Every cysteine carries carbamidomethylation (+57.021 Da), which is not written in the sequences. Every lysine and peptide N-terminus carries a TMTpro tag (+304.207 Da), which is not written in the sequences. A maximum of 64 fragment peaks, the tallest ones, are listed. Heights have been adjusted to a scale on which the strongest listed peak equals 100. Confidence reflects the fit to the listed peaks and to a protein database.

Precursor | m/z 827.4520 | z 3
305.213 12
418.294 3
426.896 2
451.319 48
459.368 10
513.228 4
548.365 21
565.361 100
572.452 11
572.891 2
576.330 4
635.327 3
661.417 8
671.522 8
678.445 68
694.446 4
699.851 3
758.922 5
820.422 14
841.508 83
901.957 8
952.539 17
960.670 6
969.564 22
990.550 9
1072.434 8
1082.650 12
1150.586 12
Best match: RSIEEACFTLQYLNK 99%
Modifications: only the fixed ones
Molecular formula: C98[13C]14H180N24[15N]4O32S
Monoisotopic mass: 2479.3390 Da
Precursor error: -2.0 ppm
Share of listed intensity explained: 82%
Backbone bonds with an ion: 8 of 14
Protein match: Microtubule-associated protein 1B (MAP1B, P46821)
Position in protein: 376-390
Precursor neutral mass: 2479.334 Da
Peak annotations: [(305.21, "intact tag"), (451.32, "y1"), (565.36, "y2"), (661.42, "y3-NH3"), (678.45, "y3"), (699.85, "b9++"), (820.42, "b11++"), (841.51, "y4"), (901.96, "b12++"), (952.54, "y5-NH3"), (969.56, "y5"), (990.55, "b6"), (1082.65, "y6"), (1150.59, "b7")]

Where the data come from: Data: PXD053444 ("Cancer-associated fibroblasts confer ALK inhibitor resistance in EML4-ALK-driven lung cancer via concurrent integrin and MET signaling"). Sample: Homo sapiens. The study asks how cancer-associated fibroblasts make EML4-ALK-driven non-small cell lung cancer cells resistant to ALK kinase inhibitors. Cell-type-specific labelling with amino acid precursors (CTAP) was combined with TMTpro 16-plex expression proteomics to compare cancer cells in monoculture and in coculture with fibroblasts, treated with vehicle (DMSO) or an ALK inhibitor, with 4 replicates each. All runs here are high-pH fractions of one multiplexed pool. Conditions of this sample: run type: fraction series; extract: whole proteome (no phospho-enrichment); tmt channels: vehicle (DMSO) or ALK inhibitor (AL1), monoculture or coculture with fibroblasts, 4 replicates each; fraction: 19. Cleaved with trypsin. Measurements were performed with Q Exactive as the instrument.